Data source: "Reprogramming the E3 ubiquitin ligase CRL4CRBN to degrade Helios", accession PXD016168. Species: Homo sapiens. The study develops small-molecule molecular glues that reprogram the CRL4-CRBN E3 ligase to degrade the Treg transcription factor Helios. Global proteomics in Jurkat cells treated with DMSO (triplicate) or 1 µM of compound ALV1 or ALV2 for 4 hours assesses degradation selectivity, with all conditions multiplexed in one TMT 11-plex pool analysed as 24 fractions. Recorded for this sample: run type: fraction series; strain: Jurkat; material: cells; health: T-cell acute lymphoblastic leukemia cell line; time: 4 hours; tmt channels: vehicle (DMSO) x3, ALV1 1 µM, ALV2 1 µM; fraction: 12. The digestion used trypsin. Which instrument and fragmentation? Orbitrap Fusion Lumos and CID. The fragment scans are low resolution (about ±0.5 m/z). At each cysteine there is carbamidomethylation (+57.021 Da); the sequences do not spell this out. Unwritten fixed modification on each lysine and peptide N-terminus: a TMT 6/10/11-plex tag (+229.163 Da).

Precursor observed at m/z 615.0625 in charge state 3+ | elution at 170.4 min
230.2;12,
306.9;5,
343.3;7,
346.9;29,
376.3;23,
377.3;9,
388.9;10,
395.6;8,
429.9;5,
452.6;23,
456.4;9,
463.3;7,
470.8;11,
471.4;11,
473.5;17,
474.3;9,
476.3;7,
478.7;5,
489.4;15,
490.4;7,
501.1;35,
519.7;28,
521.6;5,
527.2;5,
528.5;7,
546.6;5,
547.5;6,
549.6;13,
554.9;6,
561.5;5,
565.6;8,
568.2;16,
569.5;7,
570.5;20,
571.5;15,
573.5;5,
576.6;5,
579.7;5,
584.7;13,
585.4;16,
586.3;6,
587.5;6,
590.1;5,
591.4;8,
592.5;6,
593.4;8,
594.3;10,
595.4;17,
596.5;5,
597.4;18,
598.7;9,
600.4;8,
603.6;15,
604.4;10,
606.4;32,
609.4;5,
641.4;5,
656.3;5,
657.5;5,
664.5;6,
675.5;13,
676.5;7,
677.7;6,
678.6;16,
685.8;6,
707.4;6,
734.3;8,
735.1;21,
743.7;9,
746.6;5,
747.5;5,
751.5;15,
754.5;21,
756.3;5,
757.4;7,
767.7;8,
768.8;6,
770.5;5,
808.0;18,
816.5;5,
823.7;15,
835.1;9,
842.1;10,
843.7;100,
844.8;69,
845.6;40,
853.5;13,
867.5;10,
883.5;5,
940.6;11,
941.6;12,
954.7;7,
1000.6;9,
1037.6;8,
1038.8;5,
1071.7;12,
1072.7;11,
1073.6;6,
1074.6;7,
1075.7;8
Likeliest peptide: LLRPPPPPAWLK [very high, 99%]
Theoretical neutral mass: 1842.1649 Da; Precursor error: +0.4 ppm; Intensity explained: 36%; Bonds covered: 10 of 11; Protein: Lysine-specific demethylase 6B (KDM6B, O15054); Position in protein: 476-487; Organism: Homo sapiens; Neutral mass: 1842.166 Da; Residues whose order the peaks leave open: R3-P4
Peak annotations: 843.7: y5, 844.8: y5+i, 501.1: b7(2+), 519.7: y7(2+), 452.6: b6(2+), 376.3: y1, 595.4: b3-17, 568.2: y8(2+), 489.4: y2, 675.5: y3, 549.6: b8(2+), 940.6: y6, 470.8: y6(2+), 1000.6: b7, 456.4: b2, 1037.6: y7, 676.5: y3+i, 343.3: b1, 746.6: y4, 596.5: b3-17+i, 1038.8: y7+i